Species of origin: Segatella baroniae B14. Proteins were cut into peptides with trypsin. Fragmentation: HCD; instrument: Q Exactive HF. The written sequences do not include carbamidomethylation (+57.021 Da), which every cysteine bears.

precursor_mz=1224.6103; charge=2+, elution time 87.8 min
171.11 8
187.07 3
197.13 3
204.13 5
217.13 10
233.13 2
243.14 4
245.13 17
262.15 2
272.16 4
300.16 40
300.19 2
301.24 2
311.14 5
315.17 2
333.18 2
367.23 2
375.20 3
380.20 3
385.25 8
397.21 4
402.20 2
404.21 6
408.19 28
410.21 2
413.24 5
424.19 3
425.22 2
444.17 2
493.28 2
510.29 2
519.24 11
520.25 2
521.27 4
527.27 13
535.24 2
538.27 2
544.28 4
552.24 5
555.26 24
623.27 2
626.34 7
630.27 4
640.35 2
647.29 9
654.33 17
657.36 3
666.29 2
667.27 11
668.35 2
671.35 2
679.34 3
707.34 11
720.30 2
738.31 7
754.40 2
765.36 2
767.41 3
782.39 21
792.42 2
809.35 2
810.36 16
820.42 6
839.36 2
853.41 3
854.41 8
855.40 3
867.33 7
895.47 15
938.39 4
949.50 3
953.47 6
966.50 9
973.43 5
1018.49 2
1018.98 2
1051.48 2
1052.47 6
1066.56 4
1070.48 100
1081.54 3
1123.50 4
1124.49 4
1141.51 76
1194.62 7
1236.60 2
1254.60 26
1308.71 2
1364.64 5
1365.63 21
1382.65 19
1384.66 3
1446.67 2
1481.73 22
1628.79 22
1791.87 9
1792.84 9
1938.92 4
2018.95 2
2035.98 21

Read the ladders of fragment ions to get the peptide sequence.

The precursor is at m/z 1224.6103, its charge is 2+, and its neutral mass is 2447.206 Da.

y series read C-terminus first; origin at water plus a proton (19.018):
y2 204.13: +185.11 = perhaps G + K (order unknown)
y3 333.18: +129.05 = E
y4 404.21: +71.03 = A
y5 519.24: +115.03 = D
y6 647.29: +128.05 = Q
y7 810.36: +163.07 = Y
y8 973.43: +163.07 = Y
y9 1070.48: +97.05 = P
y10 1141.51: +71.03 = A
y11 1254.60: +113.09 = L/I
y12 1382.65: +128.05 = Q
y13 1481.73: +99.08 = V
y14 1628.79: +147.06 = F
y15 1791.87: +163.08 = Y
y16 1938.92: +147.05 = F
y17 2035.98: +97.06 = P
Whole peptide (MH+) minus the last y ion: 412.23 = a gap, not read here

Start at 1.007 (a proton) and follow the b series from the N-terminus:
b2 171.11: +170.10 = perhaps A + V, or G + L/I (order unknown)
b3 300.16: +129.05 = E
b4 413.24: +113.08 = L/I
b5 510.29: +97.05 = P
b6 657.36: +147.07 = F
b7 820.42: +163.06 = Y
b9 1066.56: +246.14 = perhaps F + V (order unknown)
b10 1194.62: +128.06 = Q

What the steps support is (170.10 Da)ELPFYFVQLAPYYQDAE(185.11 Da); they leave the rest open. I and L are not distinguished.

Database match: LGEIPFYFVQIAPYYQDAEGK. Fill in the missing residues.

170.10: LG, 170.106 by calculation
185.11: GK, 185.116 by calculation
Total: 2447.205 Da calculated, 2447.206 Da from the precursor.

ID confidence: confident, 99%
Marked peaks: b2 171.11, GE internal 187.07, y2 204.13, PF-CO internal 217.13, EI internal 243.14, PF internal 245.13, a3 272.16, b3 300.16, FY internal 311.14, y3-H2O 315.17, y3 333.18, FVQ internal 375.20, a4 385.25, GEIP internal 397.21, y4 404.21, PFY internal 408.19, YFV internal 410.21, b4 413.24, PYY internal 424.19, b5 510.29, y5 519.24, IPFY internal 521.27, YFVQ internal 538.27, PYYQ internal 552.24, PFYF internal 555.26, y6-NH3 630.27, y6 647.29, PFYFV internal 654.33, b6 657.36, PYYQD internal 667.27, PYYQDA internal 738.31, PFYFVQ internal 782.39, y7 810.36, b7 820.42, b8-H2O 949.50, y8 973.43, y17 2+ 1018.49, y9-H2O 1052.47, b9 1066.56, y9 1070.48, y10-H2O 1123.50, y10-NH3 1124.49, y10 1141.51, b10 1194.62, y11-H2O 1236.60, y11 1254.60, y12-H2O 1364.64, y12-NH3 1365.63, y12 1382.65, y13 1481.73, y14 1628.79, y15 1791.87, y16 1938.92, y17-NH3 2018.95, y17 2035.98